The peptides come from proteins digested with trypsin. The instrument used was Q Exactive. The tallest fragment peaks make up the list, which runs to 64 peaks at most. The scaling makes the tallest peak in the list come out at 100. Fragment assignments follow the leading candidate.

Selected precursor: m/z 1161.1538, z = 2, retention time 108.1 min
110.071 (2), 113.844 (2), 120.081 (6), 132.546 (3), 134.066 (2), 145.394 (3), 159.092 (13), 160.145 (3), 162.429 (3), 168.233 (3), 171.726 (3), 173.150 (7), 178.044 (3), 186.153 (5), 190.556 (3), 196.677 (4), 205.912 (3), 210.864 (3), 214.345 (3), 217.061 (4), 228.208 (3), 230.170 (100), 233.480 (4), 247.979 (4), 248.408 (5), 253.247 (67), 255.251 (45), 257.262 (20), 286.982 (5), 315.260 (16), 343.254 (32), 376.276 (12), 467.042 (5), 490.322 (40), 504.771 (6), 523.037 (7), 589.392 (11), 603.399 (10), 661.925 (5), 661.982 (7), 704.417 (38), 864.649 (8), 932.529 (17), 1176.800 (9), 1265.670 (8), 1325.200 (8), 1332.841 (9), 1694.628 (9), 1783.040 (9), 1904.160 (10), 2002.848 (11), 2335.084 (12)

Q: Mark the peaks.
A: 376.276: y1 +K[TMT6plex], 603.399: y3 +LN, 343.254: b1 +[TMT6plex]-I, 490.322: b2 +F, 589.392: b3 +V, 704.417: b4 +D, 932.529: b6 +ID, 315.260: a1, 120.081: immonium F, 159.092: immonium W, 230.170: intact tag

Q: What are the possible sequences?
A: {"[TMT6plex]-IFVDIDWISDVWLNK[TMT6plex]": 0.99}

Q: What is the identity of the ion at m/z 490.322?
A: What appears at m/z 490.322 is b2, namely the first 2 residues (IF), charge 1+.

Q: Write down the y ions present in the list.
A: y1 and y3.

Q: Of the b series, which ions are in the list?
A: b1, b2, b3, b4 and b6.